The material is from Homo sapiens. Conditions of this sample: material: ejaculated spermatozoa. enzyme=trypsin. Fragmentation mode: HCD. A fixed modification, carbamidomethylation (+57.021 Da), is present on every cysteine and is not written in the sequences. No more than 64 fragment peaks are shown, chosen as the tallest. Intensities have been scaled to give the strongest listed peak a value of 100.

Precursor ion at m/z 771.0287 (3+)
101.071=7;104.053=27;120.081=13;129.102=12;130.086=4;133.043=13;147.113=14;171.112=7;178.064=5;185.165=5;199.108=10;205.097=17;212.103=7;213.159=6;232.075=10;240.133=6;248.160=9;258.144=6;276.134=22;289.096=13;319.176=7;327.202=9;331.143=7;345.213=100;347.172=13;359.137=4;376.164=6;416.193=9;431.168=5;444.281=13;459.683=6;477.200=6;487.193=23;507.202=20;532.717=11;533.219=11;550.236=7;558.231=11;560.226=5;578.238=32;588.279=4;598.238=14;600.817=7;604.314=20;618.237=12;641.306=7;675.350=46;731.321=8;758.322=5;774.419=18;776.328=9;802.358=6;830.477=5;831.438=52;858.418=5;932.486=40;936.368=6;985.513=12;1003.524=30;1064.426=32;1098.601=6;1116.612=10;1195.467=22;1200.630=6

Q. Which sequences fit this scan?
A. FGAACAPTCQMLATGVACVPTK
Reliability: 99%

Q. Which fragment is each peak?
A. y1 at 147.113, y2 at 248.160, y3 at 345.213, y4 at 444.281, y5 at 604.314, y6 at 675.350, y7 at 774.419, y8 at 831.438, y9 at 932.486, y10 at 1003.524, y11 at 1116.612, b2 at 205.097, b3 at 276.134, b4 at 347.172, b5 at 507.202, b6 at 578.238, b9 at 936.368, b10 at 1064.426, b11 at 1195.467, y1-H2O at 129.102, y1-NH3 at 130.086, y3-H2O at 327.202, y10-H2O at 985.513, y11-H2O at 1098.601, y16-H2O++ at 858.418, b6-H2O at 560.226, b8-H2O at 758.322, a4 at 319.176, int. VA at 171.112, int. PT at 199.108, int. AC at 232.075, int. TGV-H2O at 240.133, int. TGV at 258.144, int. CQ at 289.096, int. VAC at 331.143, int. PTC at 359.137, int. PTCQ at 487.193, int. CQML at 533.219, int. PTCQM at 618.237, int. PTCQML at 731.321, Q immonium at 101.071, M immonium at 104.053, F immonium at 120.081, C(cam) immonium at 133.043

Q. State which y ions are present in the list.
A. y1, y2, y3, y4, y5, y6, y7, y8, y9, y10 and y11.

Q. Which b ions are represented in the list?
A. b2, b3, b4, b5, b6, b9, b10 and b11.

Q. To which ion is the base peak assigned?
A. m/z 345.213 is y3: the last 3 residues (PTK), charge 1+.

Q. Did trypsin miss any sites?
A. No missed sites.